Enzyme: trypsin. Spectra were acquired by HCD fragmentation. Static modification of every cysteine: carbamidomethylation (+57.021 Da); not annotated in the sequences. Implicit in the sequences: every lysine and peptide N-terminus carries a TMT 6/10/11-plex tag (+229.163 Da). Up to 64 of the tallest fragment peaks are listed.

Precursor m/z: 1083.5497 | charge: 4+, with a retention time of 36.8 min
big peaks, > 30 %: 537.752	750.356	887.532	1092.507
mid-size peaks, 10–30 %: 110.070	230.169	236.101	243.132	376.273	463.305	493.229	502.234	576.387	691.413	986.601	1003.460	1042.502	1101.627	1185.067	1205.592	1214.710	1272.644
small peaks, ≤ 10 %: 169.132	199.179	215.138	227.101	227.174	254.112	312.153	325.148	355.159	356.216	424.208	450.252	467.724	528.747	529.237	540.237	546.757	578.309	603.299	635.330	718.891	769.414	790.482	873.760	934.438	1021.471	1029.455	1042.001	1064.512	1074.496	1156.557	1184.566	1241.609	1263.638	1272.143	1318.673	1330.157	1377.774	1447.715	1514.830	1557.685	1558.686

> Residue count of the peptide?
A total of 35 residues.

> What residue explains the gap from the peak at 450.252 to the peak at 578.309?
For a gap of 128.057, the match is glutamine (Q), with residue mass 128.059.

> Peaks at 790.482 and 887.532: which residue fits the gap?
They sit 97.050 apart, and that matches proline (P) (residue mass 97.053).

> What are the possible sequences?
1) GYQGDPSSALLELLDPEQNANFLDHYLDVPVDLSK (almost certain, 99%)

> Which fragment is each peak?
m/z 110.070: imm(H)
m/z 199.179: internal LL-CO
m/z 215.138: internal LE-CO
m/z 227.101: internal PE
m/z 227.174: internal LL
m/z 230.169: cleaved tag
m/z 243.132: internal LE
m/z 312.153: internal DVP
m/z 355.159: internal PEQ
m/z 356.216: internal LLE
m/z 376.273: y(1)+
m/z 450.252: b(2)+
m/z 463.305: y(2)+
m/z 529.237: internal LDHY
m/z 540.237: internal PEQNA
m/z 576.387: y(3)+
m/z 578.309: b(3)+
m/z 635.330: b(4)+
m/z 691.413: y(4)+
m/z 750.356: b(5)+
m/z 790.482: y(5)+
m/z 887.532: y(6)+
m/z 934.438: b(7)+
m/z 986.601: y(7)+
m/z 1003.460: b(8)-H2O+
m/z 1021.471: b(8)+
m/z 1064.512: a(9)+
m/z 1074.496: b(9)-H2O+
m/z 1092.507: b(9)+
m/z 1101.627: y(8)+
m/z 1205.592: b(10)+
m/z 1214.710: y(9)+
m/z 1263.638: y(20)-NH3++
m/z 1272.143: y(20)++
m/z 1272.644: y(20)++ 13C
m/z 1318.673: b(11)+
m/z 1377.774: y(10)+
m/z 1447.715: b(12)+
m/z 1514.830: y(11)+

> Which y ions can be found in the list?
y1, y2, y3, y4, y5, y6, y7, y8, y9, y10, y11 and y20.